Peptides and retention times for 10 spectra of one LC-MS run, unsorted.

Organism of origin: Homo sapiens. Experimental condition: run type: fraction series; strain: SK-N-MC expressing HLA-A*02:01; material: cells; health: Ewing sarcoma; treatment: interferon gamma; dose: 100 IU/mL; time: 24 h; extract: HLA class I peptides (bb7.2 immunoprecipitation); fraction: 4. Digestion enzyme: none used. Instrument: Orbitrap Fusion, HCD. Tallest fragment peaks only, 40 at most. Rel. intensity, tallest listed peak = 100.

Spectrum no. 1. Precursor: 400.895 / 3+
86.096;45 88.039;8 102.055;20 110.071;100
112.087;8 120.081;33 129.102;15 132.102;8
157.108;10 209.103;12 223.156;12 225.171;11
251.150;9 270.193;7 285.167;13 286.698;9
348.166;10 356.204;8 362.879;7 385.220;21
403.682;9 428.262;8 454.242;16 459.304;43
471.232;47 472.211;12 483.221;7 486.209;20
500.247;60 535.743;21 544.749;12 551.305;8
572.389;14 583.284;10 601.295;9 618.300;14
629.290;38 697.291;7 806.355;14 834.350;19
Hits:
- RLDDEIGRKV: 0.99
Peak identities:
- 500.247: b4
- 86.096: Imm-L/I
- 459.304: y4
- 629.290: b5
- 385.220: b3
- 102.055: Imm-E
- 572.389: y5
- 601.295: a5
- 286.698: y5++
- 112.087: Imm-R-NH3
- 88.039: Imm-D
- 483.221: b4-NH3
- 270.193: b2
RT: 32.9 min

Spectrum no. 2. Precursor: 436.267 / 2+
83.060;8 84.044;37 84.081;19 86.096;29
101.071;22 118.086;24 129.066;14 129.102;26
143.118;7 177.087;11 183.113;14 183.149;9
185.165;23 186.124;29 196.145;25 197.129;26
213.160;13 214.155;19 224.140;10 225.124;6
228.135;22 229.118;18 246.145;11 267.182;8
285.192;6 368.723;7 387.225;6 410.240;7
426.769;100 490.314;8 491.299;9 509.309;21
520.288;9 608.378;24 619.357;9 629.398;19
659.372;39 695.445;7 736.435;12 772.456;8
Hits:
- VLGKSPLSA: 0.90
Peak identities:
- 659.372: y7
- 86.096: Imm-L/I
- 185.165: a2
- 84.081: Imm-K-NH3
- 213.160: b2
- 177.087: y2
- 772.456: y8
- 695.445: b7
- 387.225: y4
RT: 41.3 min

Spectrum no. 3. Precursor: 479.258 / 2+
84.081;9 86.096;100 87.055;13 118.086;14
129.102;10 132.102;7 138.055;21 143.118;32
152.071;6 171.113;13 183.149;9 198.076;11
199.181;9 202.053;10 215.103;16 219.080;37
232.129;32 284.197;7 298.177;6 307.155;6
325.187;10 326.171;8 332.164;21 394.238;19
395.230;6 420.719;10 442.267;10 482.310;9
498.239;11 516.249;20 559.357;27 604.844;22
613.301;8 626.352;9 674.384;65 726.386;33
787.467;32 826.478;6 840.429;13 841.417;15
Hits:
- AM[+15.9949]LPSPLNV: 0.99
Peak identities:
- 86.096: Imm-L/I
- 219.080: b2
- 726.386: b7
- 232.129: y2
- 332.164: b3
- 516.249: b5
- 215.103: y2-NH3
- 118.086: y1
- 840.429: b8
- 87.055: Imm-N
- 498.239: b5-H2O
- 442.267: y4
- 325.187: int. PLN
- 626.352: y6
- 613.301: b6
- 395.230: int. LPSP
- 298.177: int. LPS
Looks chimeric with: GLIDGRLTI, charge 2, m/z 479.29; its peaks: y1 132.102, b2 171.113, b3 284.197, y5 559.357, y6 674.384, y7 787.467, b8 826.478
RT: 78.2 min

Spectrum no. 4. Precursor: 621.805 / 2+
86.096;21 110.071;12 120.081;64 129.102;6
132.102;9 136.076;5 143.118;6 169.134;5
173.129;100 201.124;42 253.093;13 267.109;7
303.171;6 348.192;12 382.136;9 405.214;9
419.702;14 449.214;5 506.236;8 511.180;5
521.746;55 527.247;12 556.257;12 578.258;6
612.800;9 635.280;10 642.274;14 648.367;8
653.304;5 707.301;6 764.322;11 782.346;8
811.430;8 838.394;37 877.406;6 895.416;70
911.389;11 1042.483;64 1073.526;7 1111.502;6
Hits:
- SLFGPVDHEEL: 0.99
Peak identities:
- 173.129: a2
- 895.416: y8
- 1042.483: y9
- 120.081: Imm-F
- 521.746: y9++
- 201.124: b2
- 838.394: y7
- 86.096: Imm-L/I
- 419.702: y7++
- 642.274: y5
- 253.093: int. DH
- 556.257: b10++
- 348.192: b3
- 527.247: y4
- 110.071: Imm-H
- 132.102: y1
- 382.136: int. DHE
- 612.800: p-H2O++
- 405.214: b4
- 267.109: int. HE
- 707.301: int. PVDHEE
- 877.406: y8-H2O
- 1111.502: b10
- 578.258: int. PVDHE
- 449.214: int. PVDH
- 511.180: int. DHEE
RT: 73.6 min

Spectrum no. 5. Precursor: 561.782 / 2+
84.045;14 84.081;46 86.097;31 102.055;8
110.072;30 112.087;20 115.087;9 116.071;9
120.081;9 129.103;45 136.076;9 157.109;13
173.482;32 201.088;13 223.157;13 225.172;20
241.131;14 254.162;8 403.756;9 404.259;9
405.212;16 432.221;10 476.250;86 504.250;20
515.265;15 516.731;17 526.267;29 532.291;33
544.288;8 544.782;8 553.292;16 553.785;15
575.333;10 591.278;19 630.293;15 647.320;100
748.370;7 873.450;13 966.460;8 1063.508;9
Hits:
- RLFDDTREA: 0.99
Peak identities:
- 647.320: b5
- 476.250: y4
- 532.291: b4
- 86.097: Imm-L/I
- 112.087: Imm-R-NH3
- 591.278: y5
- 515.265: b4-NH3
- 630.293: b5-NH3
- 84.045: Imm-E-H2O
- 201.088: y2-H2O
- 120.081: Imm-F
- 102.055: Imm-E
- 966.460: y8
- 748.370: b6
RT: 36.7 min

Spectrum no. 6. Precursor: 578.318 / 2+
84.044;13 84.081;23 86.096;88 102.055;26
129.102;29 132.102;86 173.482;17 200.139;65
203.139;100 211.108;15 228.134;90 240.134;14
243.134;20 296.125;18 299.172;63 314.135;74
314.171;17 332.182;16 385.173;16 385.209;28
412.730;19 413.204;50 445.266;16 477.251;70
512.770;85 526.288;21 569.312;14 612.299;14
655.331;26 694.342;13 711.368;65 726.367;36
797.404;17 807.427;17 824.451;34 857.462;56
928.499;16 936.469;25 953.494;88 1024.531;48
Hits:
- NLAPTDVLEAL: 0.99
Peak identities:
- 203.139: y2
- 228.134: b2
- 953.494: b9
- 86.096: Imm-L/I
- 132.102: y1
- 314.135: int. PTD
- 200.139: a2
- 711.368: b7
- 299.172: b3
- 857.462: y8
- 413.204: int. PTDV
- 1024.531: b10
- 824.451: b8
- 655.331: int. PTDVLE
- 102.055: Imm-E
- 936.469: b9-NH3
- 526.288: int. PTDVL
- 243.134: int. LE
- 296.125: int. PTD-H2O
- 807.427: b8-NH3
- 314.171: y3-H2O
- 332.182: y3
- 928.499: y9
- 445.266: y4
- 385.173: int. APTD
- 211.108: b2-NH3
- 569.312: p-H2O++
- 612.299: b6
- 84.044: Imm-E-H2O
- 694.342: b7-NH3
RT: 104.6 min

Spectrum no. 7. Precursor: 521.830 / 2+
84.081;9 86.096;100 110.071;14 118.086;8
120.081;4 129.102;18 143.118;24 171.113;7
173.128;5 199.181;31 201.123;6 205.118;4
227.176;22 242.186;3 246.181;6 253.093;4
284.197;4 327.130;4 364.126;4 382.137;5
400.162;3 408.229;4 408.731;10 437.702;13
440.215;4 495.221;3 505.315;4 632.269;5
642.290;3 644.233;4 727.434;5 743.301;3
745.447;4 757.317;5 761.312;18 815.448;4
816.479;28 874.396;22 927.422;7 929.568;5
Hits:
- ILADGTILKV: 0.98
Peak identities:
- 86.096: Imm-L/I
- 199.181: a2
- 816.479: y8
- 227.176: b2
- 84.081: Imm-K-NH3
- 118.086: y1
- 246.181: y2
- 929.568: y9
- 727.434: y7-H2O
- 745.447: y7
- 242.186: int. LK
Looks chimeric with: GLIEDHFDV, charge 2, m/z 522.75; its peaks: b2 171.113, b3 284.197, y5 632.269, y6 761.312, y7 874.396, b8 927.422
RT: 71.5 min

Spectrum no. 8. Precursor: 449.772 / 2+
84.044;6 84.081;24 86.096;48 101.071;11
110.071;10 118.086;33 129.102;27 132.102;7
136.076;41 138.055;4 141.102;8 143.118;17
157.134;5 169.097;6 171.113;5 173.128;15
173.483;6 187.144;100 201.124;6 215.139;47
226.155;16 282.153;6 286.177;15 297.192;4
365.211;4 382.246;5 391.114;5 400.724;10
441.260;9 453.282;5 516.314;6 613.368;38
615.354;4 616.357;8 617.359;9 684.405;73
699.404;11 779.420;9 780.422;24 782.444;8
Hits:
- TLAPKGVNV: 0.95
Peak identities:
- 187.144: a2
- 684.405: y7
- 86.096: Imm-L/I
- 215.139: b2
- 613.368: y6
- 118.086: y1
- 84.081: Imm-K-NH3
- 226.155: int. PK
- 286.177: b3
- 441.260: p-NH3++
- 141.102: int. AP-CO
- 516.314: y5
- 169.097: int. AP
- 382.246: int. PKGV
- 297.192: int. APK
RT: 40.8 min

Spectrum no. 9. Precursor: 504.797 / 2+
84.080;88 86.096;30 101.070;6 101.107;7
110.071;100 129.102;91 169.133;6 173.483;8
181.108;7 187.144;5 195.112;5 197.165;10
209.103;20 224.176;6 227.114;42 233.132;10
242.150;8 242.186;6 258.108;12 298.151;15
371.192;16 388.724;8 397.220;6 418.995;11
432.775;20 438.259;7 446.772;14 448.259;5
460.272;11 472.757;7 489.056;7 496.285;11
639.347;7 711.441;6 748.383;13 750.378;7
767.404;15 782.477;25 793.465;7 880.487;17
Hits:
- KLQEIVAHA: 0.99
Peak identities:
- 110.071: Imm-H
- 84.080: Imm-K-NH3
- 227.114: y2
- 86.096: Imm-L/I
- 782.477: b7
- 209.103: y2-H2O
- 880.487: y8
- 371.192: int. LQE
- 298.151: y3
- 767.404: y7
- 258.108: int. QE
- 460.272: b8++
- 496.285: p-NH3++
- 242.150: int. LQ
- 639.347: y6
- 750.378: y7-NH3
- 101.107: a1
- 711.441: b6
- 242.186: b2
- 397.220: y4
- 224.176: b2-H2O
- 101.070: Imm-Q
RT: 35.0 min

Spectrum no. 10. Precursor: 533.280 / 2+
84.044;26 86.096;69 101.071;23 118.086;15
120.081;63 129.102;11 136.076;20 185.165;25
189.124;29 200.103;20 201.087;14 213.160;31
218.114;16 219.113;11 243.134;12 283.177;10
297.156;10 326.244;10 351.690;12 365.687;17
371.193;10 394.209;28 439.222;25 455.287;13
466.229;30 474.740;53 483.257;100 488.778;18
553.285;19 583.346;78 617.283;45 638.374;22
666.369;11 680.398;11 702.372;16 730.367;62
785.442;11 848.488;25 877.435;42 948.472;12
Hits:
- RM[+15.9949]AQNIFAV: 0.99
Peak identities:
- 86.096: Imm-L/I
- 120.081: Imm-F
- 730.367: b6
- 474.740: b8++
- 617.283: b5
- 877.435: b7
- 466.229: b8-NH3++
- 189.124: y2
- 84.044: Imm-Q-NH3
- 439.222: b7++
- 101.071: Imm-Q
- 200.103: int. AQ
- 553.285: b5-CH4SO
- 365.687: b6++
- 702.372: a6
- 118.086: y1
- 948.472: b8
- 219.113: int. FA
- 666.369: b6-CH4SO
Looks chimeric with: VLLEQPPAQA, charge 2, m/z 533.30; its peaks: b2 213.160, y2 218.114, b3 326.244, b4 455.287, y5 483.257, b5 583.346, b6 680.398, b8 848.488
RT: 57.8 min